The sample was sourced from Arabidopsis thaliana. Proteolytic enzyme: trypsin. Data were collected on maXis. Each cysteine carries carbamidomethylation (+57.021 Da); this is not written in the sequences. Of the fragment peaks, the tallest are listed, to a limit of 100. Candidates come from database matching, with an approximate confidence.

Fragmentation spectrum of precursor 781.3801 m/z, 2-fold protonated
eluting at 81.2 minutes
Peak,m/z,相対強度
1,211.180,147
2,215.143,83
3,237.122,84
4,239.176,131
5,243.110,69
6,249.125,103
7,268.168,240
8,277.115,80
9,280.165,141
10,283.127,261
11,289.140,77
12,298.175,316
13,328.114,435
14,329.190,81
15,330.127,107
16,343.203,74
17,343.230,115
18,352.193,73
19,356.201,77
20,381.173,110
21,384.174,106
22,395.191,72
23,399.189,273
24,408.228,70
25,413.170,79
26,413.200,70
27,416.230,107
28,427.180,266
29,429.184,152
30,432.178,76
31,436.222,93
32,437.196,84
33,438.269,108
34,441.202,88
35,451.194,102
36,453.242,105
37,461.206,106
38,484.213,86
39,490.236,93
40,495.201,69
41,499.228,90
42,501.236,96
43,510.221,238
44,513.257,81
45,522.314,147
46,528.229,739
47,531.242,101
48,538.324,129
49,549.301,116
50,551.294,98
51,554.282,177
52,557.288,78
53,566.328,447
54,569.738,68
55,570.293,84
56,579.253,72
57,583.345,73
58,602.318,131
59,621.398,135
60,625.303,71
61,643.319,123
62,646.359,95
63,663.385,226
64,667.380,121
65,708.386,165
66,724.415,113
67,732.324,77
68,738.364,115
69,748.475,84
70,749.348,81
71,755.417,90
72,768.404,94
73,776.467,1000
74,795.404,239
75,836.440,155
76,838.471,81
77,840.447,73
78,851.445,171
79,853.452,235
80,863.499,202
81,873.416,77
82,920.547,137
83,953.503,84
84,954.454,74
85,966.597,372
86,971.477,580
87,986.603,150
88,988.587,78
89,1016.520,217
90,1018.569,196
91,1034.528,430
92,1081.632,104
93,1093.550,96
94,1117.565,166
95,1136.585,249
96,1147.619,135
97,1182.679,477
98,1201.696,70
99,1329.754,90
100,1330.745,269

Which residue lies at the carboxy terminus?
Y, tyrosine.

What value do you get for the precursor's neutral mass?
The m/z less the proton mass (1.00728), all multiplied by 2, is 1560.746 Da.

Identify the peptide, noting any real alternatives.
DDPVTPLLNQWTY
How sure: firm

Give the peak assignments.
280.165  internal-PVT-H2O
283.127  y2
298.175  internal-PVT
328.114  b3
399.189  a4
413.200  internal-DPVT
427.180  b4
429.184  internal-NQW
438.269  internal-PLLN
451.194  y3-H2O
510.221  b5-H2O
528.229  b5
566.328  internal-PLLNQ
579.253  y4-H2O
621.398  internal-PVTPLL
738.364  b7
851.445  b8
1016.520  y8-H2O
1034.528  y8
1093.550  b10
1117.565  y9-H2O

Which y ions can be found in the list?
y2 and y8.

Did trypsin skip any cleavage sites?
No site was missed.

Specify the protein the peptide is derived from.
Vacuolar protein sorting-associated protein 45 homolog (VPS45, O49048), residues 229 to 241.

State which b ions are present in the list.
b3, b4, b5, b7, b8 and b10.